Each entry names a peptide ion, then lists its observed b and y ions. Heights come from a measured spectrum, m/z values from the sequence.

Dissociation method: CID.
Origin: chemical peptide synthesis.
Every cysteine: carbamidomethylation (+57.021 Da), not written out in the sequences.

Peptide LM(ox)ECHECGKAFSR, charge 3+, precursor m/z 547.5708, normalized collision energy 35
175.119; 17 y1
205.113; 2 y3(2+)
240.632; 5 y4(2+)
261.127; 47 b2
262.151; 25 y2
304.679; 13 y5(2+)
333.190; 17 y6(2+)
344.133; 6 b5(2+)
390.169; 30 b3
408.654; 10 b6(2+)
409.219; 75 y3
413.205; 110 y7(2+)
477.727; 83 y8(2+)
480.257; 183 y4
488.670; 137 b7(2+)
550.200; 1 b4
581.228; 43 b9(2+)
608.352; 36 y5
626.271; 261 y10(2+)
665.373; 59 y6
687.259; 37 b5
690.793; 999 y11(2+)
733.797; 31 b12(2+)
764.310; 225 y12(2+)
816.302; 45 b6
825.404; 59 y7
954.446; 35 y8
976.332; 10 b7
1033.354; 16 b8
1091.505; 5 y9
1161.449; 2 b9
1251.536; 1 y10

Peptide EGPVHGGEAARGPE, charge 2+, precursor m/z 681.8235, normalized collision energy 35
245.113; 40 y2
284.124; 19 b3
302.135; 62 y3
365.180; 43 y7(2+)
382.172; 53 b8(2+)
383.193; 20 b4
422.201; 11 y9(2+)
453.209; 84 b10(2+)
458.236; 96 y4
490.731; 686 y10(2+)
520.251; 320 b5
529.273; 93 y5
531.260; 79 b11(2+)
540.265; 98 y11(2+)
577.273; 100 b6
600.310; 204 y6
608.297; 164 b13(2+)
617.302; 699 y13(2+)
634.294; 92 b7
729.353; 52 y7
763.337; 59 b8
786.374; 200 y8
834.374; 33 b9
843.396; 999 y9
905.411; 54 b10
980.454; 384 y10
1061.512; 59 b11
1079.523; 19 y11
1118.534; 40 b12
1215.587; 3 b13

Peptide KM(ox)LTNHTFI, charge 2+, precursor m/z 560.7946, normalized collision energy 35
245.638; 5 b4(2+)
259.142; 8 y4(2+)
276.138; 43 b2
279.170; 162 y2
316.164; 120 y5(2+)
366.687; 12 y6(2+)
371.189; 61 b6(2+)
380.218; 50 y3
389.222; 61 b3
421.713; 465 b7(2+)
423.229; 9 y7(2+)
490.269; 39 b4
495.247; 999 b8(2+)
496.747; 73 y8(2+)
517.277; 75 y4
604.312; 60 b5
631.320; 33 y5
732.367; 60 y6
741.371; 186 b6
842.419; 257 b7
845.452; 139 y7
989.487; 34 b8
992.487; 199 y8

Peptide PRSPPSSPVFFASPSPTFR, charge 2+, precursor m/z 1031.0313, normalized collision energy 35
322.187; 10 y2
341.193; 278 b3
423.235; 1 y3
438.246; 41 b4
453.246; 11 b9(2+)
505.259; 13 y9(2+)
520.288; 127 y4
526.780; 7 b10(2+)
535.299; 6 b5
607.320; 47 y5
622.331; 74 b6
628.327; 9 y11(2+)
635.833; 28 b12(2+)
679.349; 47 b13(2+)
704.373; 383 y6
709.363; 86 b7
720.370; 25 y13(2+)
727.875; 23 b14(2+)
771.391; 19 b15(2+)
791.405; 307 y7
806.416; 17 b8
812.412; 43 y15(2+)
860.938; 859 y16(2+)
862.442; 540 y8
870.441; 31 b17(2+)
905.484; 138 b9
943.975; 33 b18(2+)
982.505; 151 y18(2+)
1009.510; 999 y9
1052.552; 123 b10
1156.579; 242 y10
1199.621; 160 b11
1255.647; 45 y11
1270.658; 279 b12
1352.700; 663 y12
1357.690; 183 b13
1439.732; 199 y13
1454.743; 11 b14
1526.764; 149 y14
1541.775; 112 b15
1623.817; 165 y15
1638.828; 5 b16
1720.869; 699 y16
1739.875; 32 b17
1807.901; 454 y17
1886.944; 147 b18

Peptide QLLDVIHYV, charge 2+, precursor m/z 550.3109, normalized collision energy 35
242.150; 115 b2
266.150; 3 y4(2+)
281.150; 117 y2
315.684; 3 y5(2+)
355.234; 89 b3
373.198; 4 y6(2+)
410.240; 21 b7(2+)
418.208; 624 y3
429.740; 310 y7(2+)
470.261; 60 b4
486.282; 28 y8(2+)
491.771; 226 b8(2+)
531.293; 999 y4
569.329; 53 b5
630.361; 723 y5
682.413; 51 b6
745.388; 546 y6
819.472; 58 b7
858.472; 413 y7
971.556; 7 y8
982.536; 13 b8

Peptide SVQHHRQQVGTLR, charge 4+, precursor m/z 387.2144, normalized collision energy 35
144.605; 1 y2(2+)
175.119; 29 y1
187.108; 142 b2
195.129; 7 y3(2+)
197.100; 1 b5(3+)
223.640; 5 y4(2+)
226.616; 2 b4(2+)
249.133; 27 b6(3+)
273.174; 7 y5(2+)
288.203; 48 y2
295.146; 9 b5(2+)
315.166; 7 b3
337.203; 4 y6(2+)
365.544; 89 y9(3+)
367.528; 241 b9(3+)
373.196; 7 b6(2+)
386.536; 1 b10(3+)
389.251; 5 y3
401.233; 76 y7(2+)
411.230; 145 y10(3+)
420.218; 14 b11(3+)
437.226; 78 b7(2+)
446.272; 299 y4
452.225; 9 b4
453.917; 999 y11(3+)
457.913; 27 b12(3+)
479.283; 39 y8(2+)
486.939; 260 y12(3+)
501.255; 368 b8(2+)
545.341; 17 y5
547.812; 115 y9(2+)
550.789; 45 b9(2+)
579.300; 37 b10(2+)
589.284; 2 b5
616.342; 8 y10(2+)
629.824; 8 b11(2+)
673.399; 2 y6
680.371; 1 y11(2+)
686.366; 1 b12(2+)
745.385; 1 b6
801.458; 2 y7
873.444; 1 b7

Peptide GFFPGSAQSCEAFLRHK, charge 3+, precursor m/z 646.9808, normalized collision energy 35
205.097; 13 b2
277.182; 1 y4(2+)
284.172; 1 y2
352.166; 93 b3
440.273; 1 y3
449.218; 8 b4
506.240; 4 b5
530.771; 108 y8(2+)
553.357; 2 y4
593.272; 6 b6
638.317; 23 y10(2+)
664.309; 1 b7
673.835; 8 y11(2+)
700.425; 1 y5
717.351; 13 y12(2+)
745.862; 41 y13(2+)
771.462; 2 y6
792.367; 2 b8
794.388; 999 y14(2+)
828.385; 3 b15(2+)
867.923; 165 y15(2+)
879.400; 1 b9
900.505; 1 y7
1060.536; 1 y8
1147.568; 1 y9

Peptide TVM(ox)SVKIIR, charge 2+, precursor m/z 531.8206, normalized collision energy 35
175.119; 69 y1
201.123; 73 b2
265.195; 2 y4(2+)
288.203; 64 y2
314.729; 7 y5(2+)
348.159; 32 b3
358.245; 29 y6(2+)
388.223; 4 b7(2+)
401.287; 140 y3
431.763; 999 y7(2+)
435.191; 22 b4
481.297; 146 y8(2+)
534.259; 3 b5
628.450; 98 y5
662.354; 5 b6
715.482; 308 y6
775.438; 31 b7
862.518; 277 y7
888.522; 43 b8
961.586; 1 y8

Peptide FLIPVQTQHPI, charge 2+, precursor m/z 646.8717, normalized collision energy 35
229.155; 11 y2
261.160; 292 b2
298.164; 1 y5(2+)
362.193; 1 y6(2+)
366.214; 14 y3
374.244; 174 b3
411.727; 1 y7(2+)
460.253; 460 y8(2+)
471.297; 5 b4
494.272; 5 y4
516.795; 265 y9(2+)
570.365; 15 b5
573.338; 3 y10(2+)
581.324; 9 b10(2+)
595.320; 33 y5
698.424; 17 b6
723.378; 37 y6
799.471; 5 b7
822.447; 10 y7
919.500; 999 y8
927.530; 10 b8
1032.584; 39 y9
1064.589; 8 b9
1145.668; 1 y10
1161.641; 1 b10

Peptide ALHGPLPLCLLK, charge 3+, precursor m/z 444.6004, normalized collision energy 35
147.113; 22 y1
185.128; 6 b2
187.144; 1 y3(2+)
190.108; 1 b4(2+)
238.634; 3 b5(2+)
260.197; 24 y2
267.159; 15 y4(2+)
295.176; 270 b6(2+)
322.187; 12 b3
343.703; 266 b7(2+)
372.228; 999 y6(2+)
373.281; 175 y3
379.209; 10 b4
400.245; 330 b8(2+)
428.770; 19 y7(2+)
476.262; 34 b5
477.296; 12 y8(2+)
480.260; 97 b9(2+)
505.807; 12 y9(2+)
533.312; 314 y4
536.802; 102 b10(2+)
574.336; 29 y10(2+)
589.346; 410 b6
593.344; 97 b11(2+)
630.878; 7 y11(2+)
646.396; 136 y5
686.398; 12 b7
743.448; 390 y6
799.482; 13 b8
856.532; 2 y7
953.585; 1 y8
959.513; 2 b9
1010.607; 1 y9
1072.597; 3 b10

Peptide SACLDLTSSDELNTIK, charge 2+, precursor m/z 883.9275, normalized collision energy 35
260.197; 13 y2
319.107; 45 b3
361.245; 72 y3
432.191; 92 b4
460.240; 34 y8(2+)
475.287; 280 y4
547.218; 168 b5
554.280; 39 y10(2+)
588.372; 132 y5
660.302; 290 b6
668.336; 33 y12(2+)
717.414; 151 y6
724.878; 35 y13(2+)
761.350; 341 b7
804.893; 346 y14(2+)
832.441; 308 y7
840.411; 81 y15(2+)
848.382; 200 b8
919.473; 470 y8
935.414; 77 b9
1006.505; 999 y9
1050.441; 96 b10
1107.553; 876 y10
1179.483; 114 b11
1220.637; 306 y11
1292.568; 239 b12
1335.664; 367 y12
1406.610; 160 b13
1448.748; 72 y13
1507.658; 157 b14
1608.779; 11 y14
1620.742; 207 b15

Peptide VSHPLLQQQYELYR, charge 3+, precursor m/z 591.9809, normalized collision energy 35
175.119; 30 y1
187.108; 4 b2
211.113; 10 b4(2+)
226.137; 6 y3(2+)
290.658; 11 y4(2+)
324.167; 115 b3
324.197; 115 b6(2+)
338.182; 187 y2
372.190; 91 y5(2+)
388.227; 222 b7(2+)
421.219; 16 b4
436.219; 59 y6(2+)
451.266; 255 y3
452.256; 484 b8(2+)
500.248; 108 y7(2+)
516.285; 809 b9(2+)
534.303; 125 b5
564.278; 108 y8(2+)
580.309; 793 y4
597.817; 9 b10(2+)
620.820; 88 y9(2+)
647.388; 293 b6
662.338; 199 b11(2+)
677.362; 21 y10(2+)
718.880; 143 b12(2+)
725.888; 115 y11(2+)
743.372; 999 y5
775.446; 321 b7
794.418; 5 y12(2+)
800.412; 71 b13(2+)
871.431; 351 y6
903.505; 86 b8
999.489; 141 y7
1031.563; 63 b9
1127.548; 5 y8
1194.627; 8 b10

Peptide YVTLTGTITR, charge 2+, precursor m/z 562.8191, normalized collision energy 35
175.119; 6 y1
263.139; 232 b2
276.167; 42 y2
324.687; 1 y6(2+)
364.187; 94 b3
381.229; 1 y7(2+)
389.251; 38 y3
431.753; 68 y8(2+)
477.271; 76 b4
481.287; 3 y9(2+)
490.298; 53 y4
547.320; 437 y5
578.318; 121 b5
635.340; 17 b6
648.367; 407 y6
736.388; 19 b7
761.452; 155 y7
849.472; 19 b8
862.499; 999 y8
950.519; 12 b9
961.568; 11 y9